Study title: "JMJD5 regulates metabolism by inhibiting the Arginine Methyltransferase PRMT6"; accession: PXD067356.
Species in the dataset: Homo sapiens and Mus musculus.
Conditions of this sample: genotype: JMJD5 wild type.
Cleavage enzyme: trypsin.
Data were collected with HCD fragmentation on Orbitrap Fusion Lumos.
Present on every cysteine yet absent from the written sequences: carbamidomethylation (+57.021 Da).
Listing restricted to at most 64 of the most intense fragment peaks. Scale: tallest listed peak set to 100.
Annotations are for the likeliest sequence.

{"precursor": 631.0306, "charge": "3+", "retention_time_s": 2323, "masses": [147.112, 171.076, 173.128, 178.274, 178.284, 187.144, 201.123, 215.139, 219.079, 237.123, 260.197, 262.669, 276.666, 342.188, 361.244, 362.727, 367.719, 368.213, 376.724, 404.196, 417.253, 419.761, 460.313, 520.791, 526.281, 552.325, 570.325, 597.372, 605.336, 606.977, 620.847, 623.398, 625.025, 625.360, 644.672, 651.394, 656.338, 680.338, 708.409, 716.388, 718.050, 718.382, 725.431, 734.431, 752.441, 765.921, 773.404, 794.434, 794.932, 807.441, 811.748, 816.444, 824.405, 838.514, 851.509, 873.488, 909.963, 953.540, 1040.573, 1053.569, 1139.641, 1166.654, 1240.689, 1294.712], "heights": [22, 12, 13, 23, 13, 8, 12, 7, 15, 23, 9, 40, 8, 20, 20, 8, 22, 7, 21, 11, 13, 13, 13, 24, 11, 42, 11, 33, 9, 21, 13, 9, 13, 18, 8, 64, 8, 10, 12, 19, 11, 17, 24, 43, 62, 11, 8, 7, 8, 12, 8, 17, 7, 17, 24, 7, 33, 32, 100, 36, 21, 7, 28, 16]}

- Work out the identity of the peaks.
  y1 (147.11), int(VT-CO) (173.13), int(TL-CO) (187.14), int(VT) (201.12), int(TL) (215.14), y2 (260.20), b5++ (276.67), b3 (342.19), y3 (361.24), b7-H2O++ (367.72), b7-NH3++ (368.21), b7++ (376.72), b8-H2O++ (417.25), y7++ (419.76), y4 (460.31), y9++ (520.79), b5 (552.33), y10++ (570.33), y5 (597.37), y11++ (620.85), a6 (623.40), precursor-H2O+++ (625.03), precursor-NH3+++ (625.36), b6 (651.39), y6-NH3 (708.41), b13++ (716.39), y6 (725.43), b7-H2O (734.43), b7 (752.44), b14++ (765.92), b15-H2O++ (807.44), b15++ (816.44), y7 (838.51), b8 (851.51), y8 (953.54), y9 (1040.57), b10 (1053.57), y10 (1139.64), b11 (1166.65), y11 (1240.69), b12 (1294.71)

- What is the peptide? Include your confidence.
  ARNPLVTVSDLQHVTLK
ID confidence: very strong, 99%
Lower-ranked matches: none close